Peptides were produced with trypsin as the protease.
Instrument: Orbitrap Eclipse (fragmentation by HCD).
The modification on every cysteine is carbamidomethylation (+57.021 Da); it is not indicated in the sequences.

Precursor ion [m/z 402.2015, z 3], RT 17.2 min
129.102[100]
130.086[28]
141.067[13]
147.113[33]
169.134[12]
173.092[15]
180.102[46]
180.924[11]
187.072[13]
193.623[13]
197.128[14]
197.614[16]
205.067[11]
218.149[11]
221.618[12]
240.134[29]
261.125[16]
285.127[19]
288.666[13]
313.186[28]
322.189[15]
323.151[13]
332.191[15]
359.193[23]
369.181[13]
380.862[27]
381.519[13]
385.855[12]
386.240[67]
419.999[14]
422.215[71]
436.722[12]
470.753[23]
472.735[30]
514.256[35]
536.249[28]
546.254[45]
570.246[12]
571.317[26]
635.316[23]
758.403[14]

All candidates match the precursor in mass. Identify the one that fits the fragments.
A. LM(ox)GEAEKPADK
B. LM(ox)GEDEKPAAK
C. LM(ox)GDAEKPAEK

(B)
Matched b and y ion counts: 5 for A, 9 for B and 4 for C.

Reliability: very strong
Marked peaks: {"129.102": "y1-18", "130.086": "y1-17", "147.113": "y1", "193.623": "y4(2+)", "197.128": "b2-64", "218.149": "y2", "240.134": "internal PAA", "261.125": "b2", "313.186": "y6-18(2+)", "322.189": "y6(2+)", "386.240": "y4", "472.735": "y9(2+)", "514.256": "y10-64(2+)", "546.254": "y10(2+)", "758.403": "y7"}